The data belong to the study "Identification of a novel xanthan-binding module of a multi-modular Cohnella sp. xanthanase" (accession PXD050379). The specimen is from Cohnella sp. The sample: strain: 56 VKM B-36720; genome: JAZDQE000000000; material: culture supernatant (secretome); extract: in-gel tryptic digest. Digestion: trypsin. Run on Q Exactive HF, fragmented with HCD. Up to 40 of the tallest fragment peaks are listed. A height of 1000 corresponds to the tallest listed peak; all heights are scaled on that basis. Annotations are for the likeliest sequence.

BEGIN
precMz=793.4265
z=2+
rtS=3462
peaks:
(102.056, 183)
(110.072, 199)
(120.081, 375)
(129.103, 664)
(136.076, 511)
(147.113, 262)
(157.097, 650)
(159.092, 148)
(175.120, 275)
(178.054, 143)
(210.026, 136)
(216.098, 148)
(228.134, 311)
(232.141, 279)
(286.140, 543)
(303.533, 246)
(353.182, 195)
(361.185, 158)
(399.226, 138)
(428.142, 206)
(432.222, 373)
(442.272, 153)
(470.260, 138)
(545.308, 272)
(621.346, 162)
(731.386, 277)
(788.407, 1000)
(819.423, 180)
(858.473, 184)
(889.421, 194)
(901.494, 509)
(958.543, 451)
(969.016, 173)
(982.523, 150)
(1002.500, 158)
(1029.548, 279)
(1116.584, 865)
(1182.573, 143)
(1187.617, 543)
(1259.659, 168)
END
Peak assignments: y(1) (175.120) | y(2) (232.141) | y(3) (361.185) | y(4) (432.222) | y(5) (545.308) | y(6) (731.386) | y(7) (788.407) | y(8) (901.494) | y(9) (1029.548) | y(10) (1116.584) | y(11) (1187.617) | b(2) (157.097) | b(3) (286.140) | b(4) (399.226) | b(5) (470.260) | a(2) (129.103) | int. SQ (216.098) | E immonium (102.056) | W immonium (159.092)
Peptide matches:
- GVELASQLGWIAEGR, almost certain
Modified residues: none
Formula: C70H112N20O22
Precursor error: +7.8 ppm
Bonds covered: 13 of 14
Source protein: Aldo/keto reductase (KB449_23065, A0ABT6TM01)
Residues: 247-261